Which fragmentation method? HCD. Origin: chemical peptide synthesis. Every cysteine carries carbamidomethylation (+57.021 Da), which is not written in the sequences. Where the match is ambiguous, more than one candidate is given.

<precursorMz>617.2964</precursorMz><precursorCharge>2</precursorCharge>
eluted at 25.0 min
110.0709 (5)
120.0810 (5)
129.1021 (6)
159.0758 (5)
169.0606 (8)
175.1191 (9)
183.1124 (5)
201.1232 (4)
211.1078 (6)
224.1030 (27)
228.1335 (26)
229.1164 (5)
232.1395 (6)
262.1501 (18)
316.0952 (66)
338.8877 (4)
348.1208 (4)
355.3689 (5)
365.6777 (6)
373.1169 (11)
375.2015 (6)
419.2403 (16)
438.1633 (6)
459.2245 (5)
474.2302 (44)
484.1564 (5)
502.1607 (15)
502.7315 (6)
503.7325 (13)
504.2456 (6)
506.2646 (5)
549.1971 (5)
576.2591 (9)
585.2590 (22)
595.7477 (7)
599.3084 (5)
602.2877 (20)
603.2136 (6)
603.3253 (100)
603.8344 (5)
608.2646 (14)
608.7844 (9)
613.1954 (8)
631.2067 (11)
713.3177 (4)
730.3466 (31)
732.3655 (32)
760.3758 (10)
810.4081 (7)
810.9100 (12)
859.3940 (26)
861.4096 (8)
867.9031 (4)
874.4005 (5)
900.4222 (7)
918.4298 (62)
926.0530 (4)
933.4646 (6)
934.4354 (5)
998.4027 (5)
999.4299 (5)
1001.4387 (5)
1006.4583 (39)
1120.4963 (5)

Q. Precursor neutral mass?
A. It is 1232.578 Da, since (m/z − 1.00728) × 2 gives that value.

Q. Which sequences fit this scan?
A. LNFEQQPDSR
Reliability: very high
Competing matches: none

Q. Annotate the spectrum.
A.
120.0810 → imm F
175.1191 → y1
211.1078 → b2-NH3
228.1335 → b2
262.1501 → y2
365.6777 → y6(2+)
375.2015 → b3
474.2302 → y4
503.7325 → y8(2+)
504.2456 → b4
585.2590 → y5-NH3
602.2877 → y5
608.7844 → p-NH3(2+)
713.3177 → y6-NH3
730.3466 → y6
859.3940 → y7
1006.4583 → y8
1120.4963 → y9